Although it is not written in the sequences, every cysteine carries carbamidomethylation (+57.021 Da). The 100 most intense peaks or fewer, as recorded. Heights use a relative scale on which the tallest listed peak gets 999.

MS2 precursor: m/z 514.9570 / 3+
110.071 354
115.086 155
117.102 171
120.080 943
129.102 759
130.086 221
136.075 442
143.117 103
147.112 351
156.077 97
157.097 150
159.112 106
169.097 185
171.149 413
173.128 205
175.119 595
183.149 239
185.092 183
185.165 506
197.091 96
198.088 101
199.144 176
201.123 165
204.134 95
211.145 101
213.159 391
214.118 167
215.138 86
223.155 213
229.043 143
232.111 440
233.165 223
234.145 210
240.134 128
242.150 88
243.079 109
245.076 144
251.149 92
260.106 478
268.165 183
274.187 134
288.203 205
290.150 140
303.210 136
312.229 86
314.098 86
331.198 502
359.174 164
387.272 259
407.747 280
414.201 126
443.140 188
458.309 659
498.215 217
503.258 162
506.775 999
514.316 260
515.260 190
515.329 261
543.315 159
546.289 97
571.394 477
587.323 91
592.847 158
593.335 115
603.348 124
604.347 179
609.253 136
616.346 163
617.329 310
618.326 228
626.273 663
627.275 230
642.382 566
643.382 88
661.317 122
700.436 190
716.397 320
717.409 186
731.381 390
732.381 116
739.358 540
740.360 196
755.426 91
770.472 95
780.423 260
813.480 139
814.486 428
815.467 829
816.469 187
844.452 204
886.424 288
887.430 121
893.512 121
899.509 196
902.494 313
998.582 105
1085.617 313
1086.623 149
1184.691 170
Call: VCVVSVEKPTLPSK
Confidence: almost certain
Mods: only the fixed ones | Chemical formula: C68H119N17O21S | Calculated monoisotopic mass: 1541.8487 Da | Error: +0.3 ppm | Protein match: DNA-directed RNA polymerase, mitochondrial (POLRMT, O00411)
Identified fragments:
y1-H2O	129.102
y6	642.382
y3	331.198
b2	260.106
a2	232.111
y1	147.112
y10	1085.617
y1-NH3	130.086
y2	234.145
y8	899.509
y11	1184.691
b3	359.174
y10++	543.315
y11++	592.847
y3-H2O++	157.097
y10 isotope	1086.623
y9	998.582
y7	770.472
y6 isotope	643.382
Likely co-fragmented peptide: QSDELALVR (2+, m/z 515.78): y1 175.119, y2 274.187, y3 387.272, y4 458.309, y5 571.394, y6 700.436, y8 902.494

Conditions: Organism(s): Homo sapiens. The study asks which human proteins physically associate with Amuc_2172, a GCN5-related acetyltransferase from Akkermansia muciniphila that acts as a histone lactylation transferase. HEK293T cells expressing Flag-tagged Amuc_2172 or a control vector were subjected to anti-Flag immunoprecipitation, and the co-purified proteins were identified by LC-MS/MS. The sample: strain: HEK293T; material: cells; genotype: overexpression of Flag-tagged Amuc_2172; treatment: bait: Flag-Amuc_2172; extract: anti-Flag immunoprecipitation. The protease used was trypsin. Spectra were acquired by HCD fragmentation; the instrument was Orbitrap Fusion Lumos.